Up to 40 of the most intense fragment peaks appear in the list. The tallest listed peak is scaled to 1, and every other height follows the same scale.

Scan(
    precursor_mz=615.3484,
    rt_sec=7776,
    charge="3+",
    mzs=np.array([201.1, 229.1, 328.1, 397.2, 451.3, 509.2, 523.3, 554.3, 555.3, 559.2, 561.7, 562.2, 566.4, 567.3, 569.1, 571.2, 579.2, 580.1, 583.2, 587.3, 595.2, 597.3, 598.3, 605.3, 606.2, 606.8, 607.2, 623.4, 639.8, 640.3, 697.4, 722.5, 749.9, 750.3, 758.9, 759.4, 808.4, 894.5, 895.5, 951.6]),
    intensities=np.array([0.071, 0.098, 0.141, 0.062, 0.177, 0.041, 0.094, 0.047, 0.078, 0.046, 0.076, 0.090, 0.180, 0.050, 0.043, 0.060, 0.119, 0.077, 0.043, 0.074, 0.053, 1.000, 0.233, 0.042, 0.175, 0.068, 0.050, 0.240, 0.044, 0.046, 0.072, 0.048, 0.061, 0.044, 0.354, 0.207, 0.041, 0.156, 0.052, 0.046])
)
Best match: DIVPGDIVEIAVGDK(tmtpro)
Reliability: 99%
Competing matches: none in contention
Modifications: a TMTpro tag on K15
Chemical formula: C76[13C]7H139N17[15N]2O27
Theoretical neutral mass: 1843.0263 Da
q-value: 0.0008
From protein: Sarcoplasmic/endoplasmic reticulum calcium ATPase 2 (ATP2A2, P16615)
Residues: 144-158
Taxon: Homo sapiens
Peak assignments:
| m/z | ion |
|---|---|
| 597.3 | b6 |
| 758.9 | y12^2+ |
| 623.4 | y3 |
| 598.3 | b6 13C |
| 566.4 | y2 |
| 451.3 | y1 |
| 606.2 | y3-17 |
| 328.1 | b3 |
| 579.2 | b6-18 |
| 229.1 | b2 |
| 562.2 | b11^2+ |
| 697.4 | b14^2+ |
| 201.1 | a2 |
| 749.9 | y12-18^2+ |
| 567.3 | y2 13C |
| 722.5 | y4 |
| 639.8 | b13^2+ |
| 808.4 | y13^2+ |

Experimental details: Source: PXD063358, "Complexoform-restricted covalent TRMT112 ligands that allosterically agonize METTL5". The specimen is from Homo sapiens. Experimental condition: strain: Ramos; material: cells; extract: streptavidin enrichment of probe-labelled proteins (protein-directed ABPP); method: TMT multiplex, MS3, Orbitrap; multiplexed conditions: DMSO or competitors FWG-1A, FWG-1B, FWG-2A, FWG-2B (50 µM, 3 h) followed by alkyne probes FWG-3A, FWG-3B, FWG-4A, FWG-4B (10 µM, 1 h); fraction: 05. Digestion of the proteins employed trypsin. Ions fragmented via CID. Low-resolution MS/MS; allow 0.5 m/z on fragment masses.